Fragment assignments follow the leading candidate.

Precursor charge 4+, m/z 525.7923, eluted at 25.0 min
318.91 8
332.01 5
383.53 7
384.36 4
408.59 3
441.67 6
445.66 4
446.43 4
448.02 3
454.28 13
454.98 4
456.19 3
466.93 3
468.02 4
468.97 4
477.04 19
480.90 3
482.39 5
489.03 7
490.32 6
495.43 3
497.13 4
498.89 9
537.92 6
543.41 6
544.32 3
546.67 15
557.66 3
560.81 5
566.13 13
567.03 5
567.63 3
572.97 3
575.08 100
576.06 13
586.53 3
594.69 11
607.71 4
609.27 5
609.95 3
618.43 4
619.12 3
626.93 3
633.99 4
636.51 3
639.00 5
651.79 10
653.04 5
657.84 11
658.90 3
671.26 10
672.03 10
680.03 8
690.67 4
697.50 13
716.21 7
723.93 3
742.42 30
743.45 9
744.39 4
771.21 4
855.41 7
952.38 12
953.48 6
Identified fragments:
671.26,y6
742.42,y7 +A
855.41,y8 +L
952.38,y9 +P
477.04,y9²⁺
697.50,y13²⁺
454.28,b8²⁺
575.08,b10²⁺ +IQ
680.03,b12²⁺ +PL
594.69,b16³⁺
318.91,b5²⁺ or y3
566.13,b10-H2O²⁺ or b10-NH3²⁺
743.45,y7 iso1
953.48,y9 iso1
Best hit: [+57.0215]-KKGQHAAEIQPLAQSHATK
Est. probability: 0.50
Not ruled out: KKGQH[+57.0215]AAEIQPLAQSHATK (0.15); other (0.35)
The site of the modification is ambiguous.
Neutral mass: 2099.140 Da

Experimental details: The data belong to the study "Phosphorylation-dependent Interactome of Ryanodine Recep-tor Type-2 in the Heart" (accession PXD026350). This one is from Mus musculus. The sample: material: heart ventricle lysate. The peptides come from proteins digested with trypsin. MS instrument: LTQ Orbitrap Discovery | fragmentation: CID. Fragment tolerance: 0.5 m/z.